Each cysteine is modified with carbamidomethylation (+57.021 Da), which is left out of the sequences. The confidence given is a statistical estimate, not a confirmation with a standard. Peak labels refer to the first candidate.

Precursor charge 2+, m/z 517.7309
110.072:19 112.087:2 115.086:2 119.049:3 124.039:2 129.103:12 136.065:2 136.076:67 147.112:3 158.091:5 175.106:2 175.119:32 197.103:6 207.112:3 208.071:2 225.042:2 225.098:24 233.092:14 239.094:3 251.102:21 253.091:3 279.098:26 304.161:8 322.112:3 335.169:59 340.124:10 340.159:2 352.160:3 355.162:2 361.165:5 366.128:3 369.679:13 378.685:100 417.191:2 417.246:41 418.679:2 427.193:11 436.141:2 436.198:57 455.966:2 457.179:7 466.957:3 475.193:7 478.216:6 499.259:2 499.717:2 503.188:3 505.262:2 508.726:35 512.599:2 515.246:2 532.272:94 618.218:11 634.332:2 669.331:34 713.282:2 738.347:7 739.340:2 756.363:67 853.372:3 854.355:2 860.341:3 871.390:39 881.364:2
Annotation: 175.119 [y(1) +R], 304.161 [y(2) +E], 417.246 [y(3) +I], 532.272 [y(4) +D], 669.331 [y(5) +H], 335.169 [y(5) 2+], 756.363 [y(6) +S], 378.685 [y(6) 2+], 871.390 [y(7) +D], 436.198 [y(7) 2+], 279.098 [b(2) +YD], 366.128 [b(3) +S], 503.188 [b(4) +H], 618.218 [b(5) +D], 860.341 [b(7) +IE], 158.091 [y(1)-NH3], 515.246 [y(4)-NH3], 738.347 [y(6)-H2O], 739.340 [y(6)-NH3], 369.679 [y(6)-H2O 2+], 853.372 [y(7)-H2O], 854.355 [y(7)-NH3], 427.193 [y(7)-H2O 2+], 713.282 [b(6)-H2O], 251.102 [a(2)], 475.193 [a(4)], 508.726 [p-H2O 2+], 197.103 [int. SH-CO], 225.098 [int. SH], 253.091 [int. HD], 322.112 [int. DSH-H2O], 340.124 [int. DSH], 110.072 [imm H], 112.087 [imm R-NH3], 136.076 [imm Y]
Best candidate: YDSHDIER
P(correct): 99%
Modifications: none
Molecular formula: C43H63N13O17
Theoretical neutral mass: 1033.4465 Da
Error: +0.7 ppm
Intensity explained: 89%
Cleavages seen: 7 of 7
Protein match: Pre-mRNA-processing-splicing factor 8 (PRPF8, Q6P2Q9)
Position in protein: 1671-1678
Species: Homo sapiens
Residues whose order the peaks leave open: none

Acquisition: Sample origin: Homo sapiens. Fragmentation: HCD.